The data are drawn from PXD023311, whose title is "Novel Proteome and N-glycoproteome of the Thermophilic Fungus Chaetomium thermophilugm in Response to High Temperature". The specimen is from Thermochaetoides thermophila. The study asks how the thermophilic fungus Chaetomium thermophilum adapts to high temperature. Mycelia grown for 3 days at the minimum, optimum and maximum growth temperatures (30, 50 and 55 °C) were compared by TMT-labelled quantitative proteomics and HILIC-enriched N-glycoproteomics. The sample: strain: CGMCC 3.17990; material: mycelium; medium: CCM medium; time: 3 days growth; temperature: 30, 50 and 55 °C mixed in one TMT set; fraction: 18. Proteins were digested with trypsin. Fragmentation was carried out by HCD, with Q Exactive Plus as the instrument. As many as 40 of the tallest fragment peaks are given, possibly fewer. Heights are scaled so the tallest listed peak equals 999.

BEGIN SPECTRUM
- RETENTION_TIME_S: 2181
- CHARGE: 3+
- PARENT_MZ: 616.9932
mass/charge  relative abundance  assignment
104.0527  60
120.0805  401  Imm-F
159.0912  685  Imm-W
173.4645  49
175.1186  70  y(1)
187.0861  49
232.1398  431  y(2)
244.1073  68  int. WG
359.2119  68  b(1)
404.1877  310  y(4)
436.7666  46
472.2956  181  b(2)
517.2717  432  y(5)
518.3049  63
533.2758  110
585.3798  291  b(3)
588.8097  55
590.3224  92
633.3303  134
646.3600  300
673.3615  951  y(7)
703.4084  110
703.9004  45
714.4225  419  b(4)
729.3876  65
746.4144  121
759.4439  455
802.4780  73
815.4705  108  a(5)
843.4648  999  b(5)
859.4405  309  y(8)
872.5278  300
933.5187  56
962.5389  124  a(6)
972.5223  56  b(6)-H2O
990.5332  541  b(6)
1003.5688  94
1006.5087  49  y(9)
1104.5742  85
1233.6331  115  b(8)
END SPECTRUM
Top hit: [+229.1629]-ELIEEFWGVIGDGR
Match probability: 99%
Modified residues: a TMT 6/10/11-plex tag on the N-terminus
Chemical formula: C82[13C]4H130N19[15N]O25
Mass error: -2.3 ppm
Share of listed intensity explained: 74%
Source protein: Inositol-1-monophosphatase (CTHT_0038440, G0S8K8)
Species: Chaetomium thermophilum
Neutral mass: 1847.958 Da
Order not fixed by the main ion series: G11-D12